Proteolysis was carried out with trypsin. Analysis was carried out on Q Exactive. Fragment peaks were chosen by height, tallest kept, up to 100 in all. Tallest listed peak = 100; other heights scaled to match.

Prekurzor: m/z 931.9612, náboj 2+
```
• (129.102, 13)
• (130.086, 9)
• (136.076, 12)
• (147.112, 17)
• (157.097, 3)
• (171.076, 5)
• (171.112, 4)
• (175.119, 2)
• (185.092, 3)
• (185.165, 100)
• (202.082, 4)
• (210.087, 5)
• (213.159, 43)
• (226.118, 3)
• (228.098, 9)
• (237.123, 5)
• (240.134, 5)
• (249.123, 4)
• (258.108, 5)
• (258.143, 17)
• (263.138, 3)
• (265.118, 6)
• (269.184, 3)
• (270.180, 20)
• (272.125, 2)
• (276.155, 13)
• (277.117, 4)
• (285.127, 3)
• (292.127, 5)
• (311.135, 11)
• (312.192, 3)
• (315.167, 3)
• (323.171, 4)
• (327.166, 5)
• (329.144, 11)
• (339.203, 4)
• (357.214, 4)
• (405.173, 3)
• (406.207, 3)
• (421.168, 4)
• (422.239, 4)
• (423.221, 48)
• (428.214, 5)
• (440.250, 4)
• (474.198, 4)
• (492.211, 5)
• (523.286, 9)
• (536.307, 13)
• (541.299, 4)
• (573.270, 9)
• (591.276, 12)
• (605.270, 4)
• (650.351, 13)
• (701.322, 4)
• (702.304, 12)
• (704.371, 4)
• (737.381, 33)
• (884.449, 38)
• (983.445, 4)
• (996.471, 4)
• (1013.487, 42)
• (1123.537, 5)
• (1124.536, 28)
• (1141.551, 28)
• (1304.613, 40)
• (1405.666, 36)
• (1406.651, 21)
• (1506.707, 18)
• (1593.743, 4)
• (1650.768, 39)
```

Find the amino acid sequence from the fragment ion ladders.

Converting the precursor at m/z 931.9612 (2+) to neutral mass gives 1861.908 Da.

Stepping through the y ions from the C-terminus, beginning from water plus a proton (19.018):
y1 147.112: +128.094 = K
y2 276.155: +129.043 = E
y3 423.221: +147.066 = F
y4 536.307: +113.086 = L/I
y5 650.351: +114.044 = N
y6 737.381: +87.030 = S
y7 884.449: +147.068 = F
y8 1013.487: +129.038 = E
y9 1141.551: +128.064 = Q
y10 1304.613: +163.062 = Y
y11 1405.666: +101.053 = T
y12 1506.707: +101.041 = T
y13 1593.743: +87.036 = S
y14 1650.768: +57.025 = G
MH+ - last y ion: 212.15 = perhaps L/I + V (order unknown)

b series, read from the N-terminus, starting from a proton (1.007):
b2 213.159: +212.152 = perhaps L/I + V (order unknown)
b3 270.180: +57.021 = G
b4 357.214: +87.034 = S

Reading, N- to C-terminus: <212.152>GSTTYQEFSNLFEK (unresolved stretches are given as masses). Leu and Ile weigh the same, so both are written L.

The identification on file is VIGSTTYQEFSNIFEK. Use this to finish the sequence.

VI weighs 212.152, for the gap of 212.152.
Total: 1861.910 Da calculated, 1861.908 Da from the precursor.

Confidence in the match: confident, 99%
Fragment matches: 129.102 y1-H2O, 130.086 y1-NH3, 136.076 imm(Y), 147.112 y1, 171.112 internal-IG, 185.165 a2, 202.082 internal-SN, 213.159 b2, 237.123 internal-TY-CO, 249.123 internal-EF-CO, 258.108 internal-QE, 258.143 y2-H2O, 265.118 internal-TY, 270.180 b3, 276.155 y2, 277.117 internal-EF, 292.127 internal-YQ, 315.167 internal-SNI, 339.203 b4-H2O, 357.214 b4, 405.173 internal-QEF, 421.168 internal-YQE, 423.221 y3, 440.250 b5-H2O, 492.211 internal-QEFS, 536.307 y4, 541.299 b6-H2O, 650.351 y5, 737.381 y6, 884.449 y7, 996.471 y8-NH3, 1013.487 y8, 1123.537 y9-H2O, 1124.536 y9-NH3, 1141.551 y9, 1304.613 y10, 1405.666 y11, 1506.707 y12, 1593.743 y13, 1650.768 y14